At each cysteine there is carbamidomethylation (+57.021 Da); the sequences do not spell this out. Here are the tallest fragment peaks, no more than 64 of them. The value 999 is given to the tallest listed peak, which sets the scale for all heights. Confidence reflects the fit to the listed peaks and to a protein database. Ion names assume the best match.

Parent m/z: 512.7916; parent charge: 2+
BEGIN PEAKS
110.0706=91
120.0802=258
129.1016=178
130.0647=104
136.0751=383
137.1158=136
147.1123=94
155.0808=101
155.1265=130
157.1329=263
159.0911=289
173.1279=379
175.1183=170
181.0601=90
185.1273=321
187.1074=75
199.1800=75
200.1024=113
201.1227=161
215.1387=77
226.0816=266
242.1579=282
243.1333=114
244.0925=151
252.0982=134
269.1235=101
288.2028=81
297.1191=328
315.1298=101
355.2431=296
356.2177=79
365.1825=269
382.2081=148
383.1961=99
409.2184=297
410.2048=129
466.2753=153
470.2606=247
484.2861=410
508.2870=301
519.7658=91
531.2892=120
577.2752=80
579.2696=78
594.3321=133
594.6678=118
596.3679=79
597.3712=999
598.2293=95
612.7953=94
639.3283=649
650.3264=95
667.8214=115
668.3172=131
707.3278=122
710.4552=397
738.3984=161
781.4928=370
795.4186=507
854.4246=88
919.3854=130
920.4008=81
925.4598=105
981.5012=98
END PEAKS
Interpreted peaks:
155.1265  y1 +K[Label:13C(6)15N(2)]
242.1579  y2 +S
355.2431  y3 +L
484.2861  y4 +E
597.3712  y5 +L
710.4552  y6 +L
781.4928  y7 +A
244.0925  b2 +EN
315.1298  b3 +A
137.1158  y1-18
466.2753  y4-18
226.0816  b2-18
297.1191  b3-18
410.2048  b4-18
356.2177  int LLE
First choice: ENALLELSK[Label:13C(6)15N(2)] - 99%
Modified residues: a heavy SILAC label on K9
Molecular formula: C38[13C]6H77N9[15N]2O16
Calculated monoisotopic mass: 1023.5692 Da
Precursor mass error: -0.5 ppm
Intensity explained: 34%
Backbone bonds with an ion: 7 of 8
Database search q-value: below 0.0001
From protein: CCR4-NOT transcription complex subunit 9 (CNOT9, Q92600)
Protein positions: 36-44
Neutral mass: 1023.569 Da
Stretches of unproven order: E1-N2

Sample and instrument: Sample origin: Homo sapiens. The study asks how the stress granule nucleator G3BP1 partitions mRNAs and proteins under arsenite-induced oxidative stress in prostate cancer PC-3 cells. For proteomics, APEX proximity labelling compared heavy SILAC cells expressing APEX-G3BP1 with light SILAC cells expressing empty APEX vector, with or without arsenite. Biotinylated proteins were pulled down with streptavidin and the light and heavy samples were mixed per run. The sample: strain: PC-3; material: cells; extract: streptavidin pull-down of APEX-biotinylated proteins; silac mix: light empty-vector APEX control and heavy APEX-G3BP1. The peptides come from proteins digested with trypsin. The peptide ions were fragmented by HCD; the mass spectrometer was Orbitrap Fusion Lumos.